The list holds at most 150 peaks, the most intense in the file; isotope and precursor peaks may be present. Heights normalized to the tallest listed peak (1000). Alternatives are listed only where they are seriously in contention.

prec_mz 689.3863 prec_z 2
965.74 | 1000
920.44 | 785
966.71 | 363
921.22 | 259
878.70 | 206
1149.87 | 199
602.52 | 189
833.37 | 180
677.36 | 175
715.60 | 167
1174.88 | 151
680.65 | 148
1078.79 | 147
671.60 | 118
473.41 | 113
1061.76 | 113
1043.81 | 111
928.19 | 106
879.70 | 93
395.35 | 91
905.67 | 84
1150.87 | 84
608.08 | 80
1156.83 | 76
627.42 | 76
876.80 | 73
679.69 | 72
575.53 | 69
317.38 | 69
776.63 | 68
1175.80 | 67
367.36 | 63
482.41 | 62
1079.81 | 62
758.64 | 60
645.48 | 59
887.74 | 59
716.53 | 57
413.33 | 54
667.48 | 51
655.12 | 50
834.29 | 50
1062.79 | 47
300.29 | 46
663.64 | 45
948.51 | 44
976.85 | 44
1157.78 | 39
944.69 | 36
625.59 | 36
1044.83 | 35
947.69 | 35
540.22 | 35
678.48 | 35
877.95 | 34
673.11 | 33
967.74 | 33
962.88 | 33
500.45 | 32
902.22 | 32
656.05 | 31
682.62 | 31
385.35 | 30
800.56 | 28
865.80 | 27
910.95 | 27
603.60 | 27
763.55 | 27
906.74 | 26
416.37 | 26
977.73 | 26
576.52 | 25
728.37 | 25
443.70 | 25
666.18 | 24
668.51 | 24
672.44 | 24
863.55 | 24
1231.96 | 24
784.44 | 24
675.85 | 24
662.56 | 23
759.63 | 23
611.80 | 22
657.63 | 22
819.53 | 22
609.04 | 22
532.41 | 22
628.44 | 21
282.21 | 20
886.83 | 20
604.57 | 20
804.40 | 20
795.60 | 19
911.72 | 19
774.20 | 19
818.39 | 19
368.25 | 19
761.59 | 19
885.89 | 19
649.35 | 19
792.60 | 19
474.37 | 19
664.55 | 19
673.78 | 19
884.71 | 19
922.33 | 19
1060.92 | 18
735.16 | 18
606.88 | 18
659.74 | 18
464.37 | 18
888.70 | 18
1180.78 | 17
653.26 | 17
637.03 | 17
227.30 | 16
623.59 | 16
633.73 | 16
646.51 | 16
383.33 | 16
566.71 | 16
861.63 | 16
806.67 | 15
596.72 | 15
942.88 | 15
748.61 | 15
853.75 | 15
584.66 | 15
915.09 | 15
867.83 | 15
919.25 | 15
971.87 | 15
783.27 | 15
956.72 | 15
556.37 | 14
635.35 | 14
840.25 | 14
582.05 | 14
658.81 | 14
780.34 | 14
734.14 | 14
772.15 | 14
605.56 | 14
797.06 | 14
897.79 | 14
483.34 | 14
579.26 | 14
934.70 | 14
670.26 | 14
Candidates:
* EVAISYLEGVIGK [0.99]
Elemental formula: C63H104N14O20
Monoisotopic mass: 1376.7551 Da
Precursor error: +2.1 ppm
Share of listed intensity explained: 51%
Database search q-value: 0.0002
Observed mass: 1376.758 Da
Order not shown by the fragments: E1-V2, G12-K13
Labelled peaks: 300.29 (b3), 317.38 (y3), 385.35 (a4), 395.35 (b4-H2O), 413.33 (b4), 416.37 (y4), 473.41 (y5), 474.37 (y5 isotope), 482.41 (b5-H2O), 483.34 (b5-H2O isotope), 500.45 (b5), 602.52 (y6), 603.60 (y6 isotope), 645.48 (b6-H2O), 646.51 (b6-H2O isotope), 663.64 (b6), 664.55 (b6 isotope), 680.65 (precursor-H2O++), 715.60 (y7), 716.53 (y7 isotope), 758.64 (b7-H2O), 759.63 (b7-H2O isotope), 776.63 (b7), 878.70 (y8), 879.70 (y8 isotope), 905.67 (b8), 906.74 (b8 isotope), 944.69 (b9-H2O), 947.69 (y9-H2O), 965.74 (y9), 966.71 (y9 isotope), 1043.81 (b10-H2O), 1044.83 (b10-H2O isotope), 1061.76 (b10), 1062.79 (b10 isotope), 1078.79 (y10), 1079.81 (y10 isotope), 1149.87 (y11), 1150.87 (y11 isotope), 1156.83 (b11-H2O), 1157.78 (b11-H2O isotope), 1174.88 (b11), 1175.80 (b11 isotope)

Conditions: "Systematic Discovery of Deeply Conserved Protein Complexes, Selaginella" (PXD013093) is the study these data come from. The specimen is from Selaginella moellendorffii. The digest was prepared with trypsin. Instrument: Orbitrap Fusion Lumos. Expect fragment mass errors of up to 0.5 m/z.